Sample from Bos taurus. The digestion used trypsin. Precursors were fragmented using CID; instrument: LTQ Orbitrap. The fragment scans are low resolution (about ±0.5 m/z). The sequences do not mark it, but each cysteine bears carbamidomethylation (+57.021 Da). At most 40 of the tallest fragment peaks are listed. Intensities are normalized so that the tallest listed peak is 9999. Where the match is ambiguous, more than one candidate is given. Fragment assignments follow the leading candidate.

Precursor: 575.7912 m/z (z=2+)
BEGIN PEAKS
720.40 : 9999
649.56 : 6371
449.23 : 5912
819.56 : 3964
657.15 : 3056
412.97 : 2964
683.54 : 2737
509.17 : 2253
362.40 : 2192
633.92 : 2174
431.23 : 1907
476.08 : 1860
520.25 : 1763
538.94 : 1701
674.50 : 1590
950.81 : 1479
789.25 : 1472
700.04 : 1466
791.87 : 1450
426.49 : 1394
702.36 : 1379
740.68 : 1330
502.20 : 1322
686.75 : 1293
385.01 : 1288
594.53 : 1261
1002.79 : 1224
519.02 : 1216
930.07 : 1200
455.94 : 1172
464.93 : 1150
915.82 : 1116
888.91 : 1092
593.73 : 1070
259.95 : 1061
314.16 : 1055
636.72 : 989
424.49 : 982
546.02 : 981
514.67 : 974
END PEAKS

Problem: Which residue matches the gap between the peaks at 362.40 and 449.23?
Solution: The peaks are 86.83 apart, matching serine (S) with residue mass 87.03.

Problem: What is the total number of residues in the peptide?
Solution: Its length is 11 residues.

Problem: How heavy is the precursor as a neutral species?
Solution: 1149.568 Da; that is (m/z − 1.00728) times 2.

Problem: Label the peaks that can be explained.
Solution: 720.40 = y7 | 649.56 = y6 | 449.23 = y4 | 819.56 = y8 | 362.40 = y3 | 431.23 = b4 | 476.08 = y9^2 | 789.25 = b8 | 702.36 = b7 | 502.20 = b5 | 314.16 = b3-18

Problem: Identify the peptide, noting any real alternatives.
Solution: EAMVASLSNTK
Confidence in the match: highly likely, 90%
Also possible: nothing close

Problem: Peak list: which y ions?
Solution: y3, y4, y6, y7, y8 and y9.